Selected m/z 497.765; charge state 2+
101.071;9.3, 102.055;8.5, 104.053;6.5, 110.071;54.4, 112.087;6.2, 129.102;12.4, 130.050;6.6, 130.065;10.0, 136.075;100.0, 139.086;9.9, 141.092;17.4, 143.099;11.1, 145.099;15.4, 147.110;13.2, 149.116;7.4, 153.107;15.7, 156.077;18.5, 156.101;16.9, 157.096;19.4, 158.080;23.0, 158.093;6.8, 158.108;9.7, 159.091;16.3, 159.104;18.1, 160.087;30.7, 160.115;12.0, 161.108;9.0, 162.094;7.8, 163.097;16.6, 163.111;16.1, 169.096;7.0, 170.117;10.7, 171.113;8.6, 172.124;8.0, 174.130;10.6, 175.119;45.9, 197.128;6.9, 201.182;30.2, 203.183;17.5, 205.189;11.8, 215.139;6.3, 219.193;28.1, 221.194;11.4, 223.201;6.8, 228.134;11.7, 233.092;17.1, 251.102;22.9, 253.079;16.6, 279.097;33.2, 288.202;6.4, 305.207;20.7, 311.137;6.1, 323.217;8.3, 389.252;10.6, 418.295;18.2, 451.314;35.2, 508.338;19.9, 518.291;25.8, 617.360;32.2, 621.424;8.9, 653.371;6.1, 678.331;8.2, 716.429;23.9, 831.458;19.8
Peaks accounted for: 102.055 = imm(E), 112.087 = imm(R-NH3), 136.075 = imm(Y), 158.093 = y1-NH3, 175.119 = y1, 251.102 = a2, 279.097 = b2, 288.202 = y2, 389.252 = y3, 518.291 = y4, 617.360 = y5, 716.429 = y6, 831.458 = y7
Top hit: YDVVETLR
Estimated probability: 99%
Modifications: none | Molecular formula: C44H71N11O15 | Calculated monoisotopic mass: 993.5131 Da | Matched intensity: 31% | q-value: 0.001 | Protein: Putative peroxisomal N(1)-acetyl-spermine/spermidine oxidase-like isoform X1 (C7M84_021663, A0A423U8D3) | Organism: Penaeus vannamei | Neutral mass: 993.515 Da | Order not fixed by the main ion series: none

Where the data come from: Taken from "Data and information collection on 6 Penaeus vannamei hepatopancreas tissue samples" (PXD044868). The sample is from Penaeus vannamei. Experimental condition: material: hepatopancreas; treatment: white spot syndrome virus infection; time: 12 h post infection. Proteolysis was carried out with trypsin. Source instrument: Q Exactive HF.